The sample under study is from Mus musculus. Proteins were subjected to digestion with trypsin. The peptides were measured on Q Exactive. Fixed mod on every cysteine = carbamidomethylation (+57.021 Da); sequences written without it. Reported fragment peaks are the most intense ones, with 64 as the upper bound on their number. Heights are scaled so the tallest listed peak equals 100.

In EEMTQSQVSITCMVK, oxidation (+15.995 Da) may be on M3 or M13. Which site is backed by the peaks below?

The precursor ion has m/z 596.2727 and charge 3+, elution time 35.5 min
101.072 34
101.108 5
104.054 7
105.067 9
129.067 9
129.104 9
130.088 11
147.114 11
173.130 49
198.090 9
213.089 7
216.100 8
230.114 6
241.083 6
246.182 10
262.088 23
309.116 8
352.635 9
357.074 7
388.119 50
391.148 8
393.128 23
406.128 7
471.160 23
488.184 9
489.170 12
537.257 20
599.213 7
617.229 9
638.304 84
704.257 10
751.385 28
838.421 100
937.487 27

For y(5) at 638.304, y(6) at 751.385 and y(7) at 838.421, M3 gives a match and placement on M13 gives none. The site is M3: EEM[Oxidation]TQSQVSITCMVK.

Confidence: almost certain, 99%
Peaks accounted for: y(7) at 838.421, y(5) at 638.304, b(3)-H2O at 388.119, imm(Q) at 101.072, y(6) at 751.385, y(8) at 937.487, int(TCM) at 393.128, int(TC) at 262.088, y(4) at 537.257, b(4)-H2O at 489.170, y(1)-NH3 at 130.088, y(1) at 147.114, b(6)-H2O at 704.257, y(2) at 246.182, y(1)-H2O at 129.104, b(5)-H2O at 617.229, int(QS-H2O) at 198.090, int(QS) at 216.100, int(CMV) at 391.148, imm(M) at 104.054, b(3) at 406.128, b(2)-H2O at 241.083, int(TQ) at 230.114, imm(K) at 101.108